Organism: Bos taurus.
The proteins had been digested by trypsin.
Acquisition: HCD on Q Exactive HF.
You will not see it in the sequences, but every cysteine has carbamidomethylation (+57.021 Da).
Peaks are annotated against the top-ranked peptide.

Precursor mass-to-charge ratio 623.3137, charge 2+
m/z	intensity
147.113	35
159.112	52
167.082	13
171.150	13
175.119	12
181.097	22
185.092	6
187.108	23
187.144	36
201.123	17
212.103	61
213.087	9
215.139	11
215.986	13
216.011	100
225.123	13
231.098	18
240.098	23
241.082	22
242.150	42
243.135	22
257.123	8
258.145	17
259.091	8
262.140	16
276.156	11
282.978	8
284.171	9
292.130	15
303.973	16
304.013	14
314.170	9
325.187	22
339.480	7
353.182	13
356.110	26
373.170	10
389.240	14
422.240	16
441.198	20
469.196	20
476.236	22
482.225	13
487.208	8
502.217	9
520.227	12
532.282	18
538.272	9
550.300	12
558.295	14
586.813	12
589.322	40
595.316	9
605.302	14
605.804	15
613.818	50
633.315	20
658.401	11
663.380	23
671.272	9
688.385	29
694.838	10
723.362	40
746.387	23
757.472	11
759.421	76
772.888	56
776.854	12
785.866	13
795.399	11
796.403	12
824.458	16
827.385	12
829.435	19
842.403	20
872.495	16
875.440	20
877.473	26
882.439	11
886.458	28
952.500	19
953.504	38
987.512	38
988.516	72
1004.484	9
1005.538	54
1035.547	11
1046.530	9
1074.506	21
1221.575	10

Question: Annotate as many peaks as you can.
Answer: 147.113 [y1 +K]; 276.156 [y2 +E]; 476.236 [y4 +AE]; 589.322 [y5 +L]; 688.385 [y6 +V]; 759.421 [y7 +A]; 872.495 [y8 +I]; 259.091 [b2 +EE]; 487.208 [b4 +DI]; 258.145 [y2-H2O]; 241.082 [b2-H2O]; 356.110 [b3-H2O]; 469.196 [b4-H2O]; 231.098 [a2]

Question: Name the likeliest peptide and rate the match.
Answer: EEDIAVLAEEK
Probability correct: 99%

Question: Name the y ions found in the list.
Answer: y1, y2, y4, y5, y6, y7 and y8.

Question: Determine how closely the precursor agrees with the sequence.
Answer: Computed m/z 623.3141, giving -0.6 ppm error.

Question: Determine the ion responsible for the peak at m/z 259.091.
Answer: At m/z 259.091: b2, corresponding to the first 2 residues (EE), charge 1+.